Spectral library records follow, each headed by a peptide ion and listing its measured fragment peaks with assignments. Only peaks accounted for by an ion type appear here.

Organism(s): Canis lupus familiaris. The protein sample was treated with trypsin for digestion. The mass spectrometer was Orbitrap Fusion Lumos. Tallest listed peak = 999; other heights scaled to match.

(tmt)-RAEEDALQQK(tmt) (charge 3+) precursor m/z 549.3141
830.422 / 999 (b5)
376.276 / 416 (y1)
901.460 / 363 (b6)
230.170 / 263 (tag ion)
504.335 / 255 (y2)
1014.542 / 235 (b7)
632.394 / 206 (y3)
986.548 / 186 (a7)
615.367 / 154 (y3-NH3)
813.398 / 120 (b5-NH3)
571.804 / 101 (b8^2)
569.325 / 72 (b3-NH3)
884.433 / 66 (b6-NH3)
358.200 / 63 (b4^2)
816.518 / 51 (y5)
698.368 / 44 (b4-NH3)
293.679 / 44 (b3^2)
745.479 / 41 (y4)
486.324 / 36 (y2-H2O)
799.484 / 33 (y5-NH3)
1142.601 / 31 (b8)
349.686 / 31 (b4-NH3^2)
101.071 / 30 (imm(Q))
Conf.: confident, 99%

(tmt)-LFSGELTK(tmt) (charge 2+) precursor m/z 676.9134
230.170 / 999 (tag ion)
343.255 / 364 (b1)
376.277 / 266 (y1)
1010.577 / 244 (y7)
863.509 / 230 (y6)
763.423 / 227 (b5)
315.260 / 200 (a1)
477.325 / 166 (y2)
590.410 / 133 (y3)
490.325 / 115 (b2)
876.504 / 108 (b6)
577.358 / 96 (b3)
776.476 / 95 (y5)
667.911 / 66 (precursor-H2O^2)
977.554 / 51 (b7)
462.329 / 49 (a2)
634.378 / 46 (b4)
735.432 / 45 (a5)
120.081 / 41 (imm(F))
274.104 / 36 (internal-SGE)
549.363 / 34 (a3)
Conf.: confident, 99%